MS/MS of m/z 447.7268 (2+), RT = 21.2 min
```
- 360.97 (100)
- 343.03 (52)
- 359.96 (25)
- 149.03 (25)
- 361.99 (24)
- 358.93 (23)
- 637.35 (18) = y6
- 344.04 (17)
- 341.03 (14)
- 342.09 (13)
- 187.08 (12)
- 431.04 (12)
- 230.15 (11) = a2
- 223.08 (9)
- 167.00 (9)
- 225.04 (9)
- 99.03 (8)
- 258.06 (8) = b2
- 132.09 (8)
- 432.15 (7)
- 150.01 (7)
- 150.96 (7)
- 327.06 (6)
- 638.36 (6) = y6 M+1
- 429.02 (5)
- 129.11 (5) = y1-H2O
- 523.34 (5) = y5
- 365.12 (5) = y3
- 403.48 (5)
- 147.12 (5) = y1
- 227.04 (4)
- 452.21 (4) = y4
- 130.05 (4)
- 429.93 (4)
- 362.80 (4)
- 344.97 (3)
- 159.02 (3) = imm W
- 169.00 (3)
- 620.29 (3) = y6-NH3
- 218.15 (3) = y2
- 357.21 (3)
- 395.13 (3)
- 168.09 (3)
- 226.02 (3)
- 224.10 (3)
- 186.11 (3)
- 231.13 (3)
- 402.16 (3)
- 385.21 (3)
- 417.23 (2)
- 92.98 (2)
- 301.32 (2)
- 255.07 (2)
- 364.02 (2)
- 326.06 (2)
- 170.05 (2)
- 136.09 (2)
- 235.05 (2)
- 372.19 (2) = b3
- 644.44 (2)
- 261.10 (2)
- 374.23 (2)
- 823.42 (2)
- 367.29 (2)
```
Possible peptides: {"AWNASFAK": 0.90}
Molecular formula: C42H59N11O11 | Mass error: -0.6 ppm | Intensity explained: 14% | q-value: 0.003 | Protein: Extracellular solute-binding protein family 1 (Ccel_2112, B8I424) | Observed mass: 893.439 Da | Order taken from the database: A1-W2

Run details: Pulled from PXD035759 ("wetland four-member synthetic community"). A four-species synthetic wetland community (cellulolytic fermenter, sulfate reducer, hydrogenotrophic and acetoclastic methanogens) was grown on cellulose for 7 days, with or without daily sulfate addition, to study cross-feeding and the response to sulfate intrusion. Proteolysis was carried out with trypsin. Tandem mass spectra were obtained on LTQ Orbitrap Elite by means of HCD fragmentation. Fragment masses are of low resolution, good to about 0.5 m/z.